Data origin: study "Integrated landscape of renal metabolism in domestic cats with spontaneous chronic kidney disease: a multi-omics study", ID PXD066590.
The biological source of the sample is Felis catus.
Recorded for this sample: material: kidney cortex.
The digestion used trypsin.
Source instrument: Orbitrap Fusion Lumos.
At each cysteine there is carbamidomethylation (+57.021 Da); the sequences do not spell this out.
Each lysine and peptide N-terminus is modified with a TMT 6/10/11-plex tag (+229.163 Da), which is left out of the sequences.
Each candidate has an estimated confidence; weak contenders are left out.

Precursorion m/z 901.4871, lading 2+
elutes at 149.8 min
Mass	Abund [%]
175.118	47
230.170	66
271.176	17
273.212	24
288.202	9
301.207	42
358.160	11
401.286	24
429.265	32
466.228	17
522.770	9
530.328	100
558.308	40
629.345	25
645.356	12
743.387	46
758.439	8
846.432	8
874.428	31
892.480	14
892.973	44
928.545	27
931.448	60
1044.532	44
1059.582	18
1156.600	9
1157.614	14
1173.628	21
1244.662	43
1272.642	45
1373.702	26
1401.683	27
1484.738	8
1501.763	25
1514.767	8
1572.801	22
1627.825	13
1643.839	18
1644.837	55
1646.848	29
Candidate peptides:
* AQEANMGLLDEILR (prob. 99%)
Calculated mass: 1800.9607 Da | Precursor error: -0.6 ppm | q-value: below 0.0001 | Organism: Felis catus | Precursor neutral mass: 1800.960 Da | Order not shown by the fragments: none
Fragment assignments:
- 175.118: y1
- 288.202: y2
- 401.286: y3
- 530.328: y4
- 645.356: y5
- 758.439: y6
- 928.545: y8
- 1059.582: y9
- 1173.628: y10
- 1244.662: y11
- 1373.702: y12
- 1501.763: y13
- 301.207: b1
- 429.265: b2
- 558.308: b3
- 629.345: b4
- 743.387: b5
- 874.428: b6
- 931.448: b7
- 1044.532: b8
- 1157.614: b9
- 1272.642: b10
- 1401.683: b11
- 1514.767: b12
- 271.176: y2-NH3
- 1156.600: y10-NH3
- 1484.738: y13-NH3
- 273.212: a1
- 846.432: a6
- 892.480: precursor-H2O++
- 892.973: precursor-NH3++
- 358.160: internal-LDE
- 230.170: tag ion